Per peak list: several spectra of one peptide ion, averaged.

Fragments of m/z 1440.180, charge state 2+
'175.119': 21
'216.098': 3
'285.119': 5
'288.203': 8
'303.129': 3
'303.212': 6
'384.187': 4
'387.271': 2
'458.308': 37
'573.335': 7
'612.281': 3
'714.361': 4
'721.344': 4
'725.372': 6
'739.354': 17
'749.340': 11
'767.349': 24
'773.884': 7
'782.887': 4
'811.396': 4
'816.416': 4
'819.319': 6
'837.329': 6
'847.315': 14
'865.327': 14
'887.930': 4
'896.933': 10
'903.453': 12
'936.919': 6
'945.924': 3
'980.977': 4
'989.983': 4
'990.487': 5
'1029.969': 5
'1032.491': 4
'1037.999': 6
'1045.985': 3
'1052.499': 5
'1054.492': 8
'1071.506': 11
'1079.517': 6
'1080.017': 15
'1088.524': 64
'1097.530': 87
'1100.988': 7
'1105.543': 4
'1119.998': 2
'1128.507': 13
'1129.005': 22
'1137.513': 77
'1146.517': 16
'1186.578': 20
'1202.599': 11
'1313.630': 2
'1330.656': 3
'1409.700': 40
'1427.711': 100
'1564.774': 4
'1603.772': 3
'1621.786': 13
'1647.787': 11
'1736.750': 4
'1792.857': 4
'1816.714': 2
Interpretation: AWPGVWTNSVC(+57.02)GHPQLGESNEDAVIR - 99%
Modified residues: carbamidomethylation on C11 | Chemical formula: C125H187N37O40S | Calculated mass: 2878.3457 Da | Explained intensity: 37% | Bonds covered: 13 of 25 | Residues whose order the peaks leave open: A1-C11, L16-G17, N20-E21
Labelled peaks:
'175.119': 21 y1
'216.098': 3 none
'285.119': 5 internal TNS-H2O
'288.203': 8 y2
'303.129': 3 internal TNS
'303.212': 6 none
'384.187': 4 none
'387.271': 2 y3
'458.308': 37 y4
'573.335': 7 y5
'612.281': 3 none
'714.361': 4 y13^2+
'721.344': 4 none
'725.372': 6 none
'739.354': 17 none
'749.340': 11 none
'767.349': 24 none
'773.884': 7 y14-H2O^2+
'782.887': 4 y14^2+
'811.396': 4 y15^2+
'816.416': 4 y7
'819.319': 6 none
'837.329': 6 none
'847.315': 14 none
'865.327': 14 none
'887.930': 4 none
'896.933': 10 none
'903.453': 12 y8
'936.919': 6 none
'945.924': 3 none
'980.977': 4 none
'989.983': 4 none
'990.487': 5 none
'1029.969': 5 none
'1032.491': 4 y9
'1037.999': 6 none
'1045.985': 3 none
'1052.499': 5 none
'1054.492': 8 none
'1071.506': 11 y10-H2O
'1079.517': 6 none
'1080.017': 15 none
'1088.524': 64 none
'1097.530': 87 none
'1100.988': 7 none
'1105.543': 4 none
'1119.998': 2 none
'1128.507': 13 none
'1129.005': 22 none
'1137.513': 77 none
'1146.517': 16 none
'1186.578': 20 none
'1202.599': 11 y11
'1313.630': 2 y12-NH3
'1330.656': 3 y12
'1409.700': 40 y13-H2O
'1427.711': 100 y13
'1564.774': 4 y14
'1603.772': 3 y15-H2O
'1621.786': 13 y15
'1647.787': 11 none
'1736.750': 4 none
'1792.857': 4 none
'1816.714': 2 none

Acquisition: Sampled organism(s): Escherichia coli. The fragments were produced by HCD.